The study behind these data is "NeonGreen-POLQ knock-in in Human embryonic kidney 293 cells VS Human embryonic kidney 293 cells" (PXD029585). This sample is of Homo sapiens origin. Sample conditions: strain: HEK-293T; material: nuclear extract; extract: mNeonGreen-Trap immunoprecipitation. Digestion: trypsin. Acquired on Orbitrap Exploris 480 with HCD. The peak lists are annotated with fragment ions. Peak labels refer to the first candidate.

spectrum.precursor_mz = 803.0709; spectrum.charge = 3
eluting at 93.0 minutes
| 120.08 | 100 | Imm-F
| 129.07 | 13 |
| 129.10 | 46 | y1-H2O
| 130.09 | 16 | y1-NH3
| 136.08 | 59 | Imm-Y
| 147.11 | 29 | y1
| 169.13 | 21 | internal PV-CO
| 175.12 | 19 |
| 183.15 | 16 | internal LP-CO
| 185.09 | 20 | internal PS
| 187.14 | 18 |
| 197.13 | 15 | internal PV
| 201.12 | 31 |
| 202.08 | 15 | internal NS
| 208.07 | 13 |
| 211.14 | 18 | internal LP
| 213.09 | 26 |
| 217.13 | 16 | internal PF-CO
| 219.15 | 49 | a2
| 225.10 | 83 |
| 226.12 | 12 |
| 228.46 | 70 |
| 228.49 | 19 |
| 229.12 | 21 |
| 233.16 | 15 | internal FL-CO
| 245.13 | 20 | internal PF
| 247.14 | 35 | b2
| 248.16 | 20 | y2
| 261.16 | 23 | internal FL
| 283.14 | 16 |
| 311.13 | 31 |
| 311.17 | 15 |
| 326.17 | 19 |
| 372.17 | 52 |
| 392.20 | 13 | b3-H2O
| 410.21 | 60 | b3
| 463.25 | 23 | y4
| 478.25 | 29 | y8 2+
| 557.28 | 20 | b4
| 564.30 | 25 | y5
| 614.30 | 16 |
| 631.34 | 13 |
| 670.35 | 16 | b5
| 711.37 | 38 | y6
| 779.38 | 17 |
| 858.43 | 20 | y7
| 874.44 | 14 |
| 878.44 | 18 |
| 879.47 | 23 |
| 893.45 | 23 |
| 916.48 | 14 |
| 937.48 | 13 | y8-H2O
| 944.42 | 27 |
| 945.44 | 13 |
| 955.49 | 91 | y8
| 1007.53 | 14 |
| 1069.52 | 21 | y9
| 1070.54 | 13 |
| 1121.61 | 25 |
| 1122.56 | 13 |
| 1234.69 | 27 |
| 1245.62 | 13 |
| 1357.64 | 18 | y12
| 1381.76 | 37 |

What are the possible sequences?
- FVYFLPSPVNSSNPFFTSQTK - confident, 99%
Likely co-fragmented peptide: SHFIEIFLEELTK (2+), giving b2 225.10, b3 372.17, b5 614.30, b7 874.44, y9 1121.61, y10 1234.69, b10 1245.62, y11 1381.76